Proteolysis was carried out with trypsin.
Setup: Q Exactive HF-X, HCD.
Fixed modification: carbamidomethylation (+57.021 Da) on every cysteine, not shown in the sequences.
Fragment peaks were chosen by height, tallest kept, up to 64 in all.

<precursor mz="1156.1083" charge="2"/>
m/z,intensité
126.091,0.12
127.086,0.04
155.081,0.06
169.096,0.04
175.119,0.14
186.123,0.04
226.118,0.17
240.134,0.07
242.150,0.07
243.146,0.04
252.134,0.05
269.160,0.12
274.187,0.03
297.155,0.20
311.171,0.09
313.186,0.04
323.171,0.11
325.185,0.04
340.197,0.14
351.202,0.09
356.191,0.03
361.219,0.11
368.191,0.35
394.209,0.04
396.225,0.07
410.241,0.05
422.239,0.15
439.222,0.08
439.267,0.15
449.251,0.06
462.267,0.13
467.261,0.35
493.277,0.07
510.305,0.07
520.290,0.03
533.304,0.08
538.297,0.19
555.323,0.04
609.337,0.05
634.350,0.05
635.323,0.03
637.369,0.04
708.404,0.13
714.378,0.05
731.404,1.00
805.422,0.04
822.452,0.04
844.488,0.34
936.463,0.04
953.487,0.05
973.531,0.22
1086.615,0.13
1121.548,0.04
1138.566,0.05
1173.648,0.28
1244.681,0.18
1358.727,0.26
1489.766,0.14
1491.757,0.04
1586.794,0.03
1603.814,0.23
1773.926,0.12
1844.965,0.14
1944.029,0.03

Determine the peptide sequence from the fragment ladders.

The neutral mass is 2310.202 Da for the 2+ precursor at m/z 1156.1083.

y ions, from the C-terminus, starting at water plus a proton (19.018):
y1 175.119: +156.101 = R
y2 274.187: +99.068 = V
y3 361.219: +87.032 = S
y4 462.267: +101.048 = T
y5 533.304: +71.037 = A
y6 634.350: +101.046 = T
y7 731.404: +97.054 = P
y8 844.488: +113.084 = L/I
y9 973.531: +129.043 = E
y10 1086.615: +113.084 = L/I
y11 1173.648: +87.033 = S
y12 1244.681: +71.033 = A
y13 1358.727: +114.046 = N
y14 1489.766: +131.039 = M
y15 1603.814: +114.048 = N
y 1773.926: +170.112 = maybe A + V, or G + L/I; order not shown
y 1844.965: +71.039 = A
y 1944.029: +99.064 = V
From the last y ion to the intact peptide (MH+): 367.18 = a stretch that the mass alone does not identify

b series, read from the N-terminus, starting from a proton (1.007):
b2 155.081: +154.074 = maybe G + P; order not shown
b3 226.118: +71.037 = A
b4 297.155: +71.037 = A
b5 368.191: +71.036 = A
b6 467.261: +99.070 = V
b7 538.297: +71.036 = A
b 708.404: +170.107 = maybe A + V, or G + L/I; order not shown
b 822.452: +114.048 = N
b 953.487: +131.035 = M
b 1138.566: +185.079 = maybe A + N, or G + Q; order not shown

Partial sequence: [gap 154.074]AAAVA[gap 170.107]NMNASLELPTATSVR. Read L as L or I.

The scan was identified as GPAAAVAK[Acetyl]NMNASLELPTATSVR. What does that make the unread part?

154.074 Da is GP, whose residues add up to 154.074.
170.107 Da is K[Acetyl], whose residues add up to 170.106.
Whole peptide: calculated 2310.200 Da, measured 2310.202.

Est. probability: 99%
Annotated peaks:
175.119	y1
274.187	y2
361.219	y3
462.267	y4
533.304	y5
634.350	y6
731.404	y7
844.488	y8
973.531	y9
1086.615	y10
1173.648	y11
1244.681	y12
1358.727	y13
1489.766	y14
1603.814	y15
1773.926	y16
1844.965	y17
1944.029	y18
155.081	b2
226.118	b3
297.155	b4
368.191	b5
467.261	b6
538.297	b7
708.404	b8
822.452	b9
953.487	b10
1138.566	b12
714.378	y7-NH3
1586.794	y15-NH3
449.251	b6-H2O
520.290	b7-H2O
805.422	b9-NH3
936.463	b10-NH3
1121.548	b12-NH3
127.086	a2
269.160	a4
340.197	a5
439.267	a6
510.305	a7
169.096	PA internal
240.134	PAA internal
242.150	AK[Acetyl] internal
311.171	PAAA internal
313.186	AAAV internal
356.191	AK[Acetyl]N internal
410.241	PAAAV internal
126.091	immonium K(ac)-NH3